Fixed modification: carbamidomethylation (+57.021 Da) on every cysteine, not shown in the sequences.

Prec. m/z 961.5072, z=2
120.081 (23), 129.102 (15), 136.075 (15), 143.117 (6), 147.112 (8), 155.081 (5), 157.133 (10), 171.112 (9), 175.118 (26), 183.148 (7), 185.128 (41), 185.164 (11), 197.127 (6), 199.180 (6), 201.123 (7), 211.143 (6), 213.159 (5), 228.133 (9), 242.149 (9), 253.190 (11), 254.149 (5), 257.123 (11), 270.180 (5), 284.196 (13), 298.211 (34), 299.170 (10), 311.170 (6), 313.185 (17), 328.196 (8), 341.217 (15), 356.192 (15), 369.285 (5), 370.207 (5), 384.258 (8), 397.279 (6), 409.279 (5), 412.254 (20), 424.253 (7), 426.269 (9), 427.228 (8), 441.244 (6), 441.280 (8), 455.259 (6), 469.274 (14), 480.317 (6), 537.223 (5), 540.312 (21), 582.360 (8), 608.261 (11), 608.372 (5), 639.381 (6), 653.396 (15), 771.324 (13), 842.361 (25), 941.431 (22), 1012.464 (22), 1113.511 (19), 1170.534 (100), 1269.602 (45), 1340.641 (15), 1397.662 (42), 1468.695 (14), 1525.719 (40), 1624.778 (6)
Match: IAIVGAGAVGTAVAYACAMR (99%)
Chemical formula: C83H140N24O24S2
Error: +4.4 ppm
Cleavages seen: 16 of 19
Precursor neutral mass: 1921.000 Da
Peaks accounted for:
1170.534: y11
1269.602: y12
1397.662: y14
185.128: b2
1525.719: y16
298.211: b3
175.118: y1
842.361: y7
941.431: y8
1012.464: y9
1113.511: y10
341.217: internal AIVG
653.396: b8
1340.641: y13
136.075: imm Y
1468.695: y15
771.324: y6
284.196: internal AIV
257.123: internal GAGA
185.164: internal IV-CO
608.261: y5
299.170: internal AGAV
157.133: a2
171.112: internal AV
242.149: internal AVA
228.133: internal VGA
582.360: b7
1624.778: y17
143.117: internal AV-CO
397.279: b4
270.180: internal IVG
537.223: y4
369.285: a4
213.159: internal IV

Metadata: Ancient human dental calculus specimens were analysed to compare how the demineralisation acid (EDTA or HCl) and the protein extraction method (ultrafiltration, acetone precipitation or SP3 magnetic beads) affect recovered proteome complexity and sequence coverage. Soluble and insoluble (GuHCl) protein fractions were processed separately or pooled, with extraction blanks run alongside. Recorded for this sample: organism: Homo sapiens; material: ancient dental calculus; protein fraction: insoluble (GuHCl). Enzyme: trypsin.